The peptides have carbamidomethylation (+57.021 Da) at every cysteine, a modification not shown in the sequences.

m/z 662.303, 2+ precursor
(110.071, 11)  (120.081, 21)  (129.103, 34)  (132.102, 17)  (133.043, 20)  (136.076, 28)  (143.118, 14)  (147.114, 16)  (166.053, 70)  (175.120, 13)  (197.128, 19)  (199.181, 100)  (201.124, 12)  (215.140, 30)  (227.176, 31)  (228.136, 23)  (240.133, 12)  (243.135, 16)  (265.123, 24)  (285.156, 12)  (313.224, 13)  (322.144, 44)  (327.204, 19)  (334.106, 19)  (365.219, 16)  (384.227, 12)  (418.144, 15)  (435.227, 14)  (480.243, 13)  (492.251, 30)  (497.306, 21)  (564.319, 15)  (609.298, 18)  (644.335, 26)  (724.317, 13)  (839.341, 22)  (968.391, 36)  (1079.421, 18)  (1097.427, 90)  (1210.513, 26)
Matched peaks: y1+ +K (147.114) | y3+ +AF (365.219) | y4+ +D (480.243) | y5+ +E (609.298) | y6+ +D (724.317) | y7+ +D (839.341) | y8+ +E (968.391) | y9+ +E (1097.427) | y10+ +I (1210.513) | b2+ +II (227.176) | y1-H2O+ (129.103) | y9-H2O+ (1079.421) | a2+ (199.181) | internal IE-CO (215.140) | internal IE (243.135) | immonium F (120.081)
Putative peptide: IIEEDDEDAFK, near certain, 99%
Molecular formula: C57H86N12O24 | Matched intensity: 50% | Cleavages seen: 9 of 10 | Protein match: Cytokine-like nuclear factor N-PAC (glyr1, Q5RKN4) | Protein's organism: Danio rerio

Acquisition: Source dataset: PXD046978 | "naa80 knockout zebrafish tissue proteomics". Sample species: Danio rerio. Experimental condition: material: gut; genotype: wild type. The digest was prepared with trypsin. The fragmentation method was HCD, and the measurements were made on Orbitrap Exploris 480.